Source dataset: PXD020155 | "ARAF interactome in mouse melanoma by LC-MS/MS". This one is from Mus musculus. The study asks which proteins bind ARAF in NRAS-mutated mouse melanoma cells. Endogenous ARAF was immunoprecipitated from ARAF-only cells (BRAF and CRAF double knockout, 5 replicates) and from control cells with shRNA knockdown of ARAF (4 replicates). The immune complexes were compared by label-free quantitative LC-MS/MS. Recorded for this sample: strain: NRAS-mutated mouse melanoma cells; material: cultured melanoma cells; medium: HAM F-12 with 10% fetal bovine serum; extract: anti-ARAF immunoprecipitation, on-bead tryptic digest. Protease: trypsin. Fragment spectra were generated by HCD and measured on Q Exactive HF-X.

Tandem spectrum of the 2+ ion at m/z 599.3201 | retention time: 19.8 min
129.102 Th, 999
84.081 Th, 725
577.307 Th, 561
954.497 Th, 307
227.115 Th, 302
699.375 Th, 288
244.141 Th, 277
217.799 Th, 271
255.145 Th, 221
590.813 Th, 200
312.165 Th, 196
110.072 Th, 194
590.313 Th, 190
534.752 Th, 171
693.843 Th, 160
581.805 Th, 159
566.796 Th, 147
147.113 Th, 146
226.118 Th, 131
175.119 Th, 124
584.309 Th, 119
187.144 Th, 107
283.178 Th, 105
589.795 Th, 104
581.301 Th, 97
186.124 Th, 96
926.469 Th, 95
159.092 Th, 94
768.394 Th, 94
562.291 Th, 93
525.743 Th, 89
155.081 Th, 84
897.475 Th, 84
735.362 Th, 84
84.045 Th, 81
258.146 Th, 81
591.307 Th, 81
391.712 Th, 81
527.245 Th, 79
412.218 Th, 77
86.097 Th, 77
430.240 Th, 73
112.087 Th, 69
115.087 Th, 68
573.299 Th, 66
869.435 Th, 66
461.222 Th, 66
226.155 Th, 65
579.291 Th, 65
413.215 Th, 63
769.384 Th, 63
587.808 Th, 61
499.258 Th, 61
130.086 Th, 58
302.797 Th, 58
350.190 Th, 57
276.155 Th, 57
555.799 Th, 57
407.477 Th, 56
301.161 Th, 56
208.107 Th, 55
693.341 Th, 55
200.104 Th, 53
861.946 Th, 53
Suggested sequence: SRGPTPTATGPR
Certainty: 99%
Modified residues: none
Chemical formula: C49H84N18O17
Calculated mass: 1196.6262 Da
Precursor error: -0.4 ppm
Backbone bonds with an ion: 8 of 11
Protein: MAP7 domain-containing protein 1 (Map7d1, A2AJI0)
Location: 95-106
Taxon: Mus musculus
Measured neutral mass: 1196.626 Da
Assigned peaks: y10 at 954.497, b2-17 at 227.115, y7 at 699.375, b2 at 244.141, y2-17 at 255.145, prec-17(2+) at 590.813, y3-17 at 312.165, prec-18(2+) at 590.313, y1 at 175.119, y6-18 at 584.309, b10 at 926.469, b8 at 768.394, y9 at 897.475, y8-18(2+) at 391.712, y4 at 430.240, R-17 immonium at 112.087, b9 at 869.435, b6-17 at 579.291, y4-17 at 413.215, b5 at 499.258, y7(2+) at 350.190, y11(2+) at 555.799, b3 at 301.161